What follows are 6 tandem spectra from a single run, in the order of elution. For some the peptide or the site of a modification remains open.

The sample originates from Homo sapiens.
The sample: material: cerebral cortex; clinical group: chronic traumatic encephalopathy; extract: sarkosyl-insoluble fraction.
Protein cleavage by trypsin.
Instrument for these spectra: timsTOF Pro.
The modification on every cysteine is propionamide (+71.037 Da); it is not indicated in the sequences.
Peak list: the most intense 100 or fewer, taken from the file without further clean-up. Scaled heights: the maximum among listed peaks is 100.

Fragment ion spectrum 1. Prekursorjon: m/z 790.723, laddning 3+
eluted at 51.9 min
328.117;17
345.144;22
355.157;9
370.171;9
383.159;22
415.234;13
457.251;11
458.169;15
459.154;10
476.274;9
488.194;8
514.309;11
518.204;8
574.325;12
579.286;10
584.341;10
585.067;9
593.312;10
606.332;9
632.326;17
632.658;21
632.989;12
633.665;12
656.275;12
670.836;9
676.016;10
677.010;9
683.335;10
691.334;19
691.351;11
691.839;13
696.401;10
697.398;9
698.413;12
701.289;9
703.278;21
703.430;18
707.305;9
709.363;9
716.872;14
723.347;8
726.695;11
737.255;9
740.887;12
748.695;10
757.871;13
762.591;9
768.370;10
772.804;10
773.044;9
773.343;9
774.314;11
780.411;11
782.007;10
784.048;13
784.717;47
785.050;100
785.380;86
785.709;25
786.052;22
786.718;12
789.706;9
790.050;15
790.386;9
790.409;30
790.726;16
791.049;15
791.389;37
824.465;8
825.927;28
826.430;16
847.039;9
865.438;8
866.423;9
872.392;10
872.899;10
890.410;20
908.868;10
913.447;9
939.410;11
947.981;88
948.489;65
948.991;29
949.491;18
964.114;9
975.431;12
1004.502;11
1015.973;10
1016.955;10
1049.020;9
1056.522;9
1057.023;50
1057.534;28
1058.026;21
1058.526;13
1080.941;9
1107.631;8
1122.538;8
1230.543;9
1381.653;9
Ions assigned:
574.33  y5
865.44  y7
1381.65  y12
691.33  y12 2+
740.89  y13 2+
825.93  y15 2+
947.98  y17 2+
1057.02  y19 2+
345.14  b3
890.41  b8
457.25  y4-H2O
1004.50  y18-H2O 2+
328.12  b3-NH3
458.17  b4-H2O
459.15  b4-NH3
703.28  b6-NH3
773.34  b7-H2O
774.31  b7-NH3
872.39  b8-H2O
1230.54  b12-H2O
784.72  parent-H2O 3+
785.05  parent-NH3 3+
415.23  int. PFAV
691.84  y12 2+ isotope
785.38  parent-NH3 3+ isotope
785.71  parent-NH3 3+ 2nd isotope
826.43  y15 2+ isotope
948.49  y17 2+ isotope
948.99  y17 2+ 2nd isotope
949.49  y17 2+ 3rd isotope
1057.53  y19 2+ isotope
1058.03  y19 2+ 2nd isotope
1058.53  y19 2+ 3rd isotope
Candidate: QESMPFAVVGSDKEYQVN[Deamidated]GKR
Est. probability: 0.80

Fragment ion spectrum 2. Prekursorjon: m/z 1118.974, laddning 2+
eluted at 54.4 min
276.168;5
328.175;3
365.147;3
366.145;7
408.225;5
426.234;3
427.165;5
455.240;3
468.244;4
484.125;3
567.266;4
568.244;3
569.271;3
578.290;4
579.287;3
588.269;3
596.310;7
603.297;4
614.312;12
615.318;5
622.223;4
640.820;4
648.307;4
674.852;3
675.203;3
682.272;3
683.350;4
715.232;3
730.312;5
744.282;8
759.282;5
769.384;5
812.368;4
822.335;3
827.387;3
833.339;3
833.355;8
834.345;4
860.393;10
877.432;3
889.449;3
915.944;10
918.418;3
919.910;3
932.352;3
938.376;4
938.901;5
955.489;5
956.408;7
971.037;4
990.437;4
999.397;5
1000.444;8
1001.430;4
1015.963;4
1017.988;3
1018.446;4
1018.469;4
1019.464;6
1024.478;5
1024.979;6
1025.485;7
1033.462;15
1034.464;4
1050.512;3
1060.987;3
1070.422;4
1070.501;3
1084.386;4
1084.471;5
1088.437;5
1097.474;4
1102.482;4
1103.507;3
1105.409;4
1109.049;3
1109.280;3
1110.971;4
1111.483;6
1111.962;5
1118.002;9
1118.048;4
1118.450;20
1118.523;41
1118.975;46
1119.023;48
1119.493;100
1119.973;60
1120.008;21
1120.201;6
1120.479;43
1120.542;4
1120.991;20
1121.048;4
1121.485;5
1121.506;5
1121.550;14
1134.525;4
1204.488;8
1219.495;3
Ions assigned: no ion series assigned
Candidate: unidentified

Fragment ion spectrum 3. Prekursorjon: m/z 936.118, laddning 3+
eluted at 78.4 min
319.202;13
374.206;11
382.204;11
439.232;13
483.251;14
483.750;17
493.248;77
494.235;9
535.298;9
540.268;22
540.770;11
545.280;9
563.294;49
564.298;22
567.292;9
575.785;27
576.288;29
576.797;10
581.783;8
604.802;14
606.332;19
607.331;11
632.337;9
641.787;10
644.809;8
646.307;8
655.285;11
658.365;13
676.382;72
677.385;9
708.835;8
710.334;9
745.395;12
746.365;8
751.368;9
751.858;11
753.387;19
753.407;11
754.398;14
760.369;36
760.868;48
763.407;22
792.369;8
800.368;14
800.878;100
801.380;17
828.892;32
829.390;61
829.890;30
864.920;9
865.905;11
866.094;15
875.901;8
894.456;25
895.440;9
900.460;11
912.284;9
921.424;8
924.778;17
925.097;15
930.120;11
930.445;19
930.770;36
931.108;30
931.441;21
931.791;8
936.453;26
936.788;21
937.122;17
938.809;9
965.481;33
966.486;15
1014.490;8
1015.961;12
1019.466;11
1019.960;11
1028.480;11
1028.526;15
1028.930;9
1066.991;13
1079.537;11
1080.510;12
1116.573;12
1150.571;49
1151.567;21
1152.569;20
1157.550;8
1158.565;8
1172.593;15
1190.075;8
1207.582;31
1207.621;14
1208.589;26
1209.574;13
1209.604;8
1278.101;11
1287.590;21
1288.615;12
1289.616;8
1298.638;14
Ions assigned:
319.20  y3
493.25  y4
606.33  y5
753.39  y6
900.46  y7
1028.53  y8
1172.59  y10
1287.59  y11
751.86  y13 2+
800.37  y14 2+
828.89  y15 2+
921.42  y17 2+
563.29  b6
676.38  b7
763.41  b8
382.20  b8 2+
894.46  b9
965.48  b10
483.25  b10 2+
1079.54  b11
540.27  b11 2+
1150.57  b12
575.79  b12 2+
1207.58  b13
760.37  b16 2+
1157.55  b23 2+
545.28  b6-H2O
658.37  b7-H2O
745.40  b8-H2O
751.37  b16-H2O 2+
535.30  a6
930.12  parent-H2O 3+
540.77  b11 2+ isotope
564.30  b6 isotope
576.29  b12 2+ isotope
607.33  y5 isotope
677.39  b7 isotope
760.87  b16 2+ isotope
829.39  y15 2+ isotope
829.89  y15 2+ 2nd isotope
966.49  b10 isotope
1151.57  b12 isotope
1152.57  b12 2nd isotope
1208.59  b13 isotope
Candidate: HTGPGILSMANAGPNTN[Deamidated]GSQFFICTAK
Est. probability: 0.95
Explained intensity: 57%

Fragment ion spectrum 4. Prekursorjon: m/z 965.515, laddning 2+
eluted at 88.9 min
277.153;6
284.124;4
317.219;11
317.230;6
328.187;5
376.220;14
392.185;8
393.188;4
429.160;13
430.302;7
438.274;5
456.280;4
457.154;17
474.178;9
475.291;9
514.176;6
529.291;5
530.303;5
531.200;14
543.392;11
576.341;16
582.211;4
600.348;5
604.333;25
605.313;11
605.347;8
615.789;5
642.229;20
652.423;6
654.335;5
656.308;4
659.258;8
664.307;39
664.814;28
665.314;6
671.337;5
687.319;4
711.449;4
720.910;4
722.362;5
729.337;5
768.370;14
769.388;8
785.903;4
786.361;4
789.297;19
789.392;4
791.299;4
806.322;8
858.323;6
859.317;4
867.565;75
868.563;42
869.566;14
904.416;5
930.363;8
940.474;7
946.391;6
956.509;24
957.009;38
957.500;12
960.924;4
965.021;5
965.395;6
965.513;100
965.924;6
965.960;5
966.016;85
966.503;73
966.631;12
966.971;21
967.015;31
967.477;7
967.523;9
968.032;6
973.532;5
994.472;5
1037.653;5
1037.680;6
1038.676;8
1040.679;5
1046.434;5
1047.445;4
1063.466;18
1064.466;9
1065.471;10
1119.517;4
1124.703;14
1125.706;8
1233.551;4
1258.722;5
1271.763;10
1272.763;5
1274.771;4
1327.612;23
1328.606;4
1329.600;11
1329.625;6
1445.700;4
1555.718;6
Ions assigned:
317.22  y3
430.30  y4
543.39  y5
867.57  y8
1037.68  y10
1124.70  y11
1271.76  y12
474.18  b5
531.20  b6
659.26  b7
806.32  b8
1063.47  b11
457.15  b5-NH3
514.18  b6-NH3
642.23  b7-NH3
789.30  b8-NH3
946.39  b10-H2O
1046.43  b11-NH3
956.51  parent-H2O 2+
957.01  parent-NH3 2+
965.51  parent 2+
438.27  int. PLNL
868.56  y8 isotope
869.57  y8 2nd isotope
966.02  parent 2+ isotope
1047.45  b11-NH3 isotope
1064.47  b11 isotope
1065.47  b11 2nd isotope
1125.71  y11 isotope
1272.76  y12 isotope
Candidate: QGGGCGQFSAVPLNLIGLK
Est. probability: 0.99
Explained intensity: 49%

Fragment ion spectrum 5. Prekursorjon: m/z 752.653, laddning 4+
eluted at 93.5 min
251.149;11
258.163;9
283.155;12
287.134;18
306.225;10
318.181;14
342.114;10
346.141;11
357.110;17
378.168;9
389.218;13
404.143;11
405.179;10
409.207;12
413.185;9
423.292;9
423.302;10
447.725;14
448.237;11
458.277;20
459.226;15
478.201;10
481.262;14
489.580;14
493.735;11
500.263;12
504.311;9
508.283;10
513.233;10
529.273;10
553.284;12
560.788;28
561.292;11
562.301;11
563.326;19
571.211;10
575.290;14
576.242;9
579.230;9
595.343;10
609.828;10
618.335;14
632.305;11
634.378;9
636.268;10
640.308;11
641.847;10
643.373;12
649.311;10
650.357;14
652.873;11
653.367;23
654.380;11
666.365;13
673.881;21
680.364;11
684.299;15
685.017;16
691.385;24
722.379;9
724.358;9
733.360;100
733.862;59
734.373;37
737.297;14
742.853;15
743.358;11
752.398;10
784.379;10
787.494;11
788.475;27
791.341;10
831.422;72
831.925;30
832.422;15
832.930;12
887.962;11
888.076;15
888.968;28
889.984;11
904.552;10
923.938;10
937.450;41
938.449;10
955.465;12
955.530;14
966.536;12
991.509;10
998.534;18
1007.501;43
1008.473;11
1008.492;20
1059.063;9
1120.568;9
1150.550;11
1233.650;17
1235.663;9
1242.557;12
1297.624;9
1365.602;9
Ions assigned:
318.18  y3
389.22  y4
937.45  y10
1150.55  y12
1297.62  y13
649.31  y13 2+
733.36  y15 2+
831.42  y17 2+
887.96  y18 2+
251.15  b2
563.33  b5
691.39  b7
1007.50  b10
1120.57  b11
560.79  b11 2+
1233.65  b12
673.88  b13 2+
640.31  y13-H2O 2+
724.36  y15-H2O 2+
423.29  int. ILPV
529.27  int. PAFNV
561.29  b11 2+ isotope
733.86  y15 2+ isotope
831.93  y17 2+ isotope
832.42  y17 2+ 2nd isotope
832.93  y17 2+ 3rd isotope
938.45  y10 isotope
Candidate: HIAQLAGNSDLILPVPAFNVIN[Ammonia-loss]GGSHAGNK
Est. probability: 0.30
Lower-ranked matches: HIAQLAGNSDLILPVPAFNVINGGSHAGN[Ammonia-loss]K 0.05

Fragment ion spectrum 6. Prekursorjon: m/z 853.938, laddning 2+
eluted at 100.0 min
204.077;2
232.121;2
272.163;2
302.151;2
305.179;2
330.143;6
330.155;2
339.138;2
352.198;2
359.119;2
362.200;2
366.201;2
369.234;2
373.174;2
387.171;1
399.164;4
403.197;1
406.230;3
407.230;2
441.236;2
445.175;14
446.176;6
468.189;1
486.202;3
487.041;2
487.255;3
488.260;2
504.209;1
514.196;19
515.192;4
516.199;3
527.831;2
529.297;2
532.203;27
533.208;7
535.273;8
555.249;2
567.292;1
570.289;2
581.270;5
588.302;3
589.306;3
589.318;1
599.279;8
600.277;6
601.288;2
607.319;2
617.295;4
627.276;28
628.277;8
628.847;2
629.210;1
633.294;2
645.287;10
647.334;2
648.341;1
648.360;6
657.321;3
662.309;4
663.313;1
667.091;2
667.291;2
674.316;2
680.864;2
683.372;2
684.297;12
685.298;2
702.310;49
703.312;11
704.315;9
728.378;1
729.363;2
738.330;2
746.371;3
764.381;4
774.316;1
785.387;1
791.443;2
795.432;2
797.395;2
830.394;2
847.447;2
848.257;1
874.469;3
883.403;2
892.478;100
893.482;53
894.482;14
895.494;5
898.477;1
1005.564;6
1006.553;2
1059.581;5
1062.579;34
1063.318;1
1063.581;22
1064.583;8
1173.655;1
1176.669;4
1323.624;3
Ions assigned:
305.18  y3
406.23  y4
535.27  y5
648.36  y6
795.43  y7
892.48  y8
1005.56  y9
1062.58  y10
330.14  b3
445.18  b4
532.20  b5
645.29  b6
702.31  b7
874.47  y8-H2O
680.86  y13-NH3 2+
514.20  b5-H2O
627.28  b6-H2O
684.30  b7-H2O
797.40  b8-H2O
302.15  a3
504.21  a5
617.30  a6
674.32  a7
373.17  int. DSLG
487.26  int. PFLE
588.30  int. PFLET
446.18  b4 isotope
488.26  int. PFLE isotope
533.21  b5 isotope
628.28  b6-H2O isotope
685.30  b7-H2O isotope
703.31  b7 isotope
704.32  b7 2nd isotope
893.48  y8 isotope
894.48  y8 2nd isotope
1063.58  y10 isotope
1064.58  y10 2nd isotope
Candidate: [Glu->pyro-Glu]-EFADSLGIPFLETSAK
Est. probability: 0.75